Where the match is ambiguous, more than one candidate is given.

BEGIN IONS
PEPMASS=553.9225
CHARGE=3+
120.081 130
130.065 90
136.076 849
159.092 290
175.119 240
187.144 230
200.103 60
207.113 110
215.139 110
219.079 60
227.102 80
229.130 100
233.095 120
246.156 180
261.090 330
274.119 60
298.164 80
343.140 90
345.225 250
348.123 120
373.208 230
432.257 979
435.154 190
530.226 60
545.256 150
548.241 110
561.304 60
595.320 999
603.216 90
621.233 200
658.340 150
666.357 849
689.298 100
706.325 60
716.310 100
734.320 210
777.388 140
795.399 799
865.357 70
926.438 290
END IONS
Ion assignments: 175.119 -> y1, 246.156 -> y2, 345.225 -> y3, 432.257 -> y4, 595.320 -> y5, 298.164 -> y5^2, 666.357 -> y6, 795.399 -> y7, 926.438 -> y8, 274.119 -> b2, 621.233 -> b5, 734.320 -> b6, 865.357 -> b7, 229.130 -> y2-17, 777.388 -> y7-18, 343.140 -> b3-18, 716.310 -> b6-18, 706.325 -> a6, 548.241 -> prec-17^3, 219.079 -> internal SM, 233.095 -> internal ME-28, 261.090 -> internal ME, 348.123 -> internal SME, 435.154 -> internal SSME, 136.076 -> immonium Y, 159.092 -> immonium W
Candidates:
#1 WSSMEIMEAYSVAR	0.50
#2 WSAM[Oxidation]EIMEAYSVAR	0.50

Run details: The specimen is from Mus musculus. Sample details: material: brain. Proteolytic enzyme: trypsin. Acquisition was done on Q Exactive.